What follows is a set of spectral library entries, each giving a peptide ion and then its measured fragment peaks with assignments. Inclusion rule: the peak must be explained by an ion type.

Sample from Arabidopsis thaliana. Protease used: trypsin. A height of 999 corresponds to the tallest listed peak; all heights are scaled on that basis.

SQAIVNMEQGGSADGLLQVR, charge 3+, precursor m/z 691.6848
175.1180	421	y1
198.0851	172	b2-H2O
199.0694	190	b2-NH3
216.0968	564	b2
287.1344	640	b3
330.1400	259	int. QGGS
331.1241	246	int. GSAD
382.2069	181	b4-H2O
400.2176	284	b4
402.2420	299	y3
481.2762	999	b5-H2O
499.2841	222	b5
515.3278	409	y4
628.4117	132	y5
685.4314	573	y6
800.4624	723	y7
871.4973	299	y8
958.5267	199	y9
1015.5484	175	y10
1072.5696	764	y11
1200.6312	167	y12
Est. probability: 0.99

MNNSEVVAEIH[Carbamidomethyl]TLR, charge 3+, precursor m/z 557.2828
175.1184	396	y1
197.1292	94	int. TL-H2O
201.1220	134	int. EV-CO
202.0818	168	int. NS
215.1386	115	int. TL
217.0811	157	int. SE
229.0635	209	b2-NH3
229.1169	86	int. EV
246.0902	456	b2
288.2014	124	y2
292.1682	118	y4++
316.1519	105	int. SEV
331.1247	176	int. NSE
348.7098	139	y5++
389.2488	268	y3
413.2303	110	y6++
448.7508	432	y7++
498.2841	429	y8++
547.8189	487	y9++
551.2713	93	prec-H2O+++
583.3303	442	y4
612.3376	225	y10++
646.8472	132	y11-H2O++
655.8568	366	y11++
696.4103	299	y5
704.3617	143	y12-NH3++
712.8761	388	y12++
761.3916	110	y13-NH3++
761.8905	132	y13-NH3++ 13C
769.9006	219	y13++
825.4569	380	y6
896.4916	999	y7
995.5595	779	y8
1094.6271	168	y9
Est. probability: 0.90

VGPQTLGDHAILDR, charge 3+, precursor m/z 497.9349
157.0966	122	b2
175.1183	431	y1
283.1409	177	int. GPQ
362.7096	155	y6++
384.1895	124	int. GPQT
403.2283	123	y3
445.9042	999	y12+++
448.7305	334	y8++
464.9114	282	y13+++
505.2737	198	y9++
516.3136	279	y4
555.7981	776	y10++
587.3500	265	y5
610.8223	255	y11-H2O++
619.8286	248	y11++
668.3522	804	y12++
696.8627	642	y13++
724.4120	197	y6
896.4572	426	y8
1009.5418	171	y9
Est. probability: 0.99

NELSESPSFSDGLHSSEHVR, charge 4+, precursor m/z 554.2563
157.0965	94	int. SP-CO
173.1279	83	int. LS-CO
175.1184	217	y1
185.0912	138	int. SP
189.0864	128	int. SE-CO
199.0706	222	int. SE-H2O
201.1227	148	int. LS
216.0972	394	a2
217.0811	217	int. SE
226.0818	194	b2-H2O
244.0923	652	b2
286.1030	82	int. SES-H2O
304.1140	122	int. SES
340.1511	102	b3-NH3
357.1768	397	b3
411.2456	123	y3
417.2002	129	y7-H2O++
426.2072	424	y7++
444.2084	99	b4
457.5533	83	y12+++
511.2610	382	y9++
518.9137	648	y14+++
547.9255	105	y15+++
548.2582	130	y15+++ 13C
568.7744	356	y10++
573.2521	78	b5
603.2846	168	y11-H2O++
612.2909	999	y11++
627.3192	239	y5
642.2739	156	b6-H2O
660.2809	168	b6
676.8195	154	y12-H2O++
685.8251	737	y12++
714.3510	672	y6
720.3364	296	y13-H2O++
729.3396	883	y13++
768.8649	214	y14-H2O++
769.3610	225	y14-NH3++
777.8674	724	y14++
812.3781	108	y15-H2O++
821.3833	293	y15++
821.8846	325	y15++ 13C
851.4145	484	y7
885.9090	90	y16++
886.4104	112	y16++ 13C
929.4221	135	y17++
1021.5106	128	y9
1223.5674	115	y11
Est. probability: 0.99